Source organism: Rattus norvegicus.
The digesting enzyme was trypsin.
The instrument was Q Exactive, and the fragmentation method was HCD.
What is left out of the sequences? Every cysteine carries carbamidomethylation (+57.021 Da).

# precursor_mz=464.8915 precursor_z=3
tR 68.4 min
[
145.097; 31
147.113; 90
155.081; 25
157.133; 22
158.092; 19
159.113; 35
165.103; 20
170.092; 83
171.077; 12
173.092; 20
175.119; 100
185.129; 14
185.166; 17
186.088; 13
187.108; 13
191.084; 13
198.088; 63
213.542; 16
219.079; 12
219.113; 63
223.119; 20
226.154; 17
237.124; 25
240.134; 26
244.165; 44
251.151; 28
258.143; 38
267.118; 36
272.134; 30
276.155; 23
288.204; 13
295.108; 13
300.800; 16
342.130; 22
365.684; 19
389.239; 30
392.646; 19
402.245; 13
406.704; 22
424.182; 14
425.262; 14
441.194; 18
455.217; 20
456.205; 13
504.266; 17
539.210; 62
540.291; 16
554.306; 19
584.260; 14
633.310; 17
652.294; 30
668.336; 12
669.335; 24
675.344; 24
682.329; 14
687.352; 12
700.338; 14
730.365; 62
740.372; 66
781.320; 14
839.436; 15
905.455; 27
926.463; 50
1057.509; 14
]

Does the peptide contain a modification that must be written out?
No.

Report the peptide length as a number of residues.
Peptide length = 12 residues.

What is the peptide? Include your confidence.
ATYMSVADEHLR
Probability correct: 99%

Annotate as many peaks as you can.
y1+	175.119
y2+	288.204
y3+	425.262
y4+	554.306
y5+	669.335
y6+	740.372
y7+	839.436
y8+	926.463
y9+	1057.509
b2+	173.092
y1-NH3+	158.092
b2-H2O+	155.081
a2+	145.097
internal SVA-H2O	240.134
internal SVA	258.143

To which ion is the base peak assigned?
The peak at m/z 175.119 belongs to y1+, i.e. the last residue (R), charge 1+.

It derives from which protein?
Protein tweety homolog (Ttyh2, D4A4P8), residues 597 to 608 (not unique: other genes encoding it, 1).

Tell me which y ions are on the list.
y1, y2, y3, y4, y5, y6, y7, y8 and y9.

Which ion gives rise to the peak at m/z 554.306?
m/z 554.306: y4+, the last 4 residues (EHLR), charge 1+.